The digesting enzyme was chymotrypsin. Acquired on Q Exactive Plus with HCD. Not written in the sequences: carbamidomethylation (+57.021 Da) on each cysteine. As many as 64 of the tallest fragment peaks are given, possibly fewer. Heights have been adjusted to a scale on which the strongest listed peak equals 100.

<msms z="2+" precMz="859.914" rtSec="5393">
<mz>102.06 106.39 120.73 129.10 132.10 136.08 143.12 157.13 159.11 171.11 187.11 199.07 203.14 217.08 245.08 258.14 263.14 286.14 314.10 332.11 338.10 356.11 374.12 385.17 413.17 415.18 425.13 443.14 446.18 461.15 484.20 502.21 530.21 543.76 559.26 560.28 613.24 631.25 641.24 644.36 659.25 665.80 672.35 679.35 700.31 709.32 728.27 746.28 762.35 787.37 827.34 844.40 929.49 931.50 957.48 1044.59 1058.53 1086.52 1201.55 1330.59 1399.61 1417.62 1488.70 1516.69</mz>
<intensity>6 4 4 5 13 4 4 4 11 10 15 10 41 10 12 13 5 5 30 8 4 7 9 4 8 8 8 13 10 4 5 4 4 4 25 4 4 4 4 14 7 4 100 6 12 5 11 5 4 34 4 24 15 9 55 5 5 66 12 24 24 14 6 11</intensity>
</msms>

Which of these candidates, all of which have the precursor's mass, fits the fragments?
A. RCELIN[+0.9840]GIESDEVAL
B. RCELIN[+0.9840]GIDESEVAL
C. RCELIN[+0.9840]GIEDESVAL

Choose C, RCELIN[+0.9840]GIEDESVAL.

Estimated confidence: confident, 99%
Identified fragments: E immonium (102.06); y1 (132.10); int. GI-CO (143.12); int. SV-CO (159.11); int. GI (171.11); int. SV (187.11); int. ES-H2O (199.07); y2 (203.14); int. ES (217.08); int. ED (245.08); int. SVA (258.14); int. IN[+0.9840]G (286.14); int. DES-H2O (314.10); int. DES (332.11); int. EDE-H2O (356.11); int. EDE (374.12); int. N[+0.9840]GIE (415.18); b3 (446.18); int. EDES (461.15); b9++ (543.76); b4 (559.26); a5 (644.36); b11++ (665.80); b5 (672.35); b12-H2O++ (700.31); b12++ (709.32); y7 (762.35); b6 (787.37); b7 (844.40); a8 (929.49); b8 (957.48); a9 (1058.53); b9 (1086.52); b10 (1201.55); b11 (1330.59); b12-H2O (1399.61); b12 (1417.62); a13 (1488.70); b13 (1516.69)